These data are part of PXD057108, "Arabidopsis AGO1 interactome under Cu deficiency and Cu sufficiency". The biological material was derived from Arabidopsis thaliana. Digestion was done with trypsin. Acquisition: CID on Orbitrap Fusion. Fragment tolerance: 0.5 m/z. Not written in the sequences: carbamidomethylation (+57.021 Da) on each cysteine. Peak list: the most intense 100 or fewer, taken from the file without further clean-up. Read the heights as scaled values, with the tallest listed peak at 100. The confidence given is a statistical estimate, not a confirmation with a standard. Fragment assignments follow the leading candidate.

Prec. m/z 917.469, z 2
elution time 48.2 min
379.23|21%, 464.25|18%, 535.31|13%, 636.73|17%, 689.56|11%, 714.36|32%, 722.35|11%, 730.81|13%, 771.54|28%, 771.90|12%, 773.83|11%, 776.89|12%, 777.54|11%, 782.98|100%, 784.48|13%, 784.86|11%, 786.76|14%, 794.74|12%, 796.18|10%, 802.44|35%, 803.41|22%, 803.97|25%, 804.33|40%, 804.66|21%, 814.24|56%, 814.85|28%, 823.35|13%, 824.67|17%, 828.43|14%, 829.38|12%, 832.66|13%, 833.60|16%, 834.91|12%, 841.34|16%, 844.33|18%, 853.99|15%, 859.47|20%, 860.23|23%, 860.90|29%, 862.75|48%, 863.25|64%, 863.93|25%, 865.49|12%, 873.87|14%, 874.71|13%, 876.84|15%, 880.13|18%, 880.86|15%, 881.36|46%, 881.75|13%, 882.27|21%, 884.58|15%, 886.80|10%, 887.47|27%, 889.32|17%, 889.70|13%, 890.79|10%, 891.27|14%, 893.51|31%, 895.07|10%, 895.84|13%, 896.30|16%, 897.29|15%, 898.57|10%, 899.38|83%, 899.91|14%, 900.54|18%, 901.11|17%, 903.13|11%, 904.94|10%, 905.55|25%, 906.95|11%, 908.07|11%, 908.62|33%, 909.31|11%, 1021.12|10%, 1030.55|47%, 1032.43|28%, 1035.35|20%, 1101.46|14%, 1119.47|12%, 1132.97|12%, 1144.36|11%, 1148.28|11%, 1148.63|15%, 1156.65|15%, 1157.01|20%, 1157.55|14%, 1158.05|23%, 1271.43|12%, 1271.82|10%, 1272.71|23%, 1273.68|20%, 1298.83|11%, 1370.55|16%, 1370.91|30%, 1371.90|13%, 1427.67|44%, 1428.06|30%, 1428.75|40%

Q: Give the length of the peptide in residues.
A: 18 residues in total.

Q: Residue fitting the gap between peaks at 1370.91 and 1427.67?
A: Taking the difference yields 56.76, in agreement with glycine (G), residue mass 57.02.

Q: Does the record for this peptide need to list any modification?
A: Negative.

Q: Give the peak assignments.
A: 802.44 = y7, 1030.55 = y9, 1370.91 = y13, 1427.67 = y14, 714.36 = y14 2+, 782.98 = y15 2+, 832.66 = y16 2+, 464.25 = b5, 689.56 = b8, 804.33 = b9, 1032.43 = b11, 379.23 = a4, 899.38 = b10-H2O or y8-H2O, 908.62 = p-H2O 2+, 803.41 = y7 iso1, 1371.90 = y13 iso1

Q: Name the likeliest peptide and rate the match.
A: LGVHGPGADIDTLCVGPR, 99%

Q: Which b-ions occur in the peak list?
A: b5, b8, b9 and b11.

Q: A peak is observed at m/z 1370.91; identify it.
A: Ion y13 is the peak at m/z 1370.91: the last 13 residues (PGADIDTLCVGPR), charge 1+.

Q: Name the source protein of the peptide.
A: Nuclear poly(A) polymerase 1 (PAPS1, Q9LMT2), residues 96 to 113; the same sequence is also encoded elsewhere (other genes: 1).

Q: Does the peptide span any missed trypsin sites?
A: None.